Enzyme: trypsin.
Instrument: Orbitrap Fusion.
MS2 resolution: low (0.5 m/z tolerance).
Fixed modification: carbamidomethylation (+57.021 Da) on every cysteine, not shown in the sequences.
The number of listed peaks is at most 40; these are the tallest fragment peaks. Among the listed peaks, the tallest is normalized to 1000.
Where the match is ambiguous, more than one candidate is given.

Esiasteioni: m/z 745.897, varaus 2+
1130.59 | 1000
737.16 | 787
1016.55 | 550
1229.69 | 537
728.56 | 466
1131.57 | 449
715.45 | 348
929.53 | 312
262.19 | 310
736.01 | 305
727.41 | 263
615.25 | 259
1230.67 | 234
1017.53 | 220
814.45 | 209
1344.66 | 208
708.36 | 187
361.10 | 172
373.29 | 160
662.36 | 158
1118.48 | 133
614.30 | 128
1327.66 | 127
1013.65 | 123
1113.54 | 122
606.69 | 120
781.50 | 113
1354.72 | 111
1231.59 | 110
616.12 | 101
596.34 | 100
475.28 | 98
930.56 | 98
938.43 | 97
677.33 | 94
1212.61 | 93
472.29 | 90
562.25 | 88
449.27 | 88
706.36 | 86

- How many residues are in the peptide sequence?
  13 amino acid residues.

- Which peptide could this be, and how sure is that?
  {"FNVNSDVNEVLIK": "secure"}

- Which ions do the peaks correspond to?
  262.19 = b2; 361.10 = b3; 373.29 = y3; 472.29 = y4; 475.28 = b4; 562.25 = b5; 615.25 = y11(2+); 677.33 = b6; 715.45 = y6; 737.16 = parent-H2O(2+); 814.45 = y7; 929.53 = y8; 930.56 = y8 isotope; 1016.55 = y9; 1017.53 = y9 isotope; 1113.54 = y10-NH3; 1118.48 = b10; 1130.59 = y10; 1131.57 = y10 isotope; 1212.61 = y11-NH3; 1229.69 = y11; 1230.67 = y11 isotope; 1231.59 = b11; 1327.66 = b12-NH3; 1344.66 = b12

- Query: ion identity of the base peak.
  What appears at m/z 1130.59 is y10, namely the last 10 residues (NSDVNEVLIK), charge 1+.

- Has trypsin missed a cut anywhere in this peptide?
  No missed sites.

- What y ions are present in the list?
  y3, y4, y6, y7, y8, y9, y10 and y11.